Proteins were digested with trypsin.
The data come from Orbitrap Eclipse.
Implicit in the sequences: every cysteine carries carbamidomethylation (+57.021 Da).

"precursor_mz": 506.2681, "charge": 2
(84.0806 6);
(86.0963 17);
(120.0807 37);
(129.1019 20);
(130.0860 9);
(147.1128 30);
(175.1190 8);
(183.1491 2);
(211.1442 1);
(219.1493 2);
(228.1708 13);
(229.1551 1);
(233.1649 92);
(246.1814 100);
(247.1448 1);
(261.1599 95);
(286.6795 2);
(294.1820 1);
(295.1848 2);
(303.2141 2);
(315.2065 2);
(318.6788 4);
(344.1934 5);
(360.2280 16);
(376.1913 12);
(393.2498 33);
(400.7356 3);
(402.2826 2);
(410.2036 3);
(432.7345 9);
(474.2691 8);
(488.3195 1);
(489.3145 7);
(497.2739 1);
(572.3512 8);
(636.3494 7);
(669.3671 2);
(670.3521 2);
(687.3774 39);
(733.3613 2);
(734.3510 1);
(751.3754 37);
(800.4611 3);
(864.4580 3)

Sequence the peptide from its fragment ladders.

From precursor m/z 506.2681 and charge 2+, the neutral mass comes to 1010.522 Da.

Beginning at water plus a proton (19.018), read the y ions from the C-terminus:
y1 175.1190: +156.1012 = R
y2 303.2141: +128.0951 = K
y3 402.2826: +99.0685 = V
y4 489.3145: +87.0319 = S
y5 636.3494: +147.0349 = M(+15.99)
y6 751.3754: +115.0260 = D
y7 864.4580: +113.0826 = L/I
Difference between MH+ and the last y ion: 147.07 = F

From a start of one proton (1.007), the b ions read from the N-terminal end:
b2 261.1599: +260.1526 = a gap consistent with F + L/I
b3 376.1913: +115.0314 = D

Peptide matched to the spectrum: FIDM(+15.99)SVKR, computed mass 1010.522 Da. The masses do not tell L from I, so that choice is not read from the ladders.

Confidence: 99%
What each peak is: {"84.0806": "Imm-K-NH3", "86.0963": "Imm-L/I", "120.0807": "Imm-F", "175.1190": "y(1)", "228.1708": "internal-VK", "233.1649": "a(2)", "261.1599": "b(2)", "286.6795": "y(5)-CH4SO++", "303.2141": "y(2)", "318.6788": "y(5)++", "376.1913": "b(3)", "400.7356": "y(7)-CH4SO++", "402.2826": "y(3)", "410.2036": "b(7)-H2O++", "432.7345": "y(7)++", "474.2691": "precursor-CH4SO++", "489.3145": "y(4)", "572.3512": "y(5)-CH4SO", "636.3494": "y(5)", "687.3774": "y(6)-CH4SO", "733.3613": "y(6)-H2O", "734.3510": "y(6)-NH3", "751.3754": "y(6)", "800.4611": "y(7)-CH4SO", "864.4580": "y(7)"}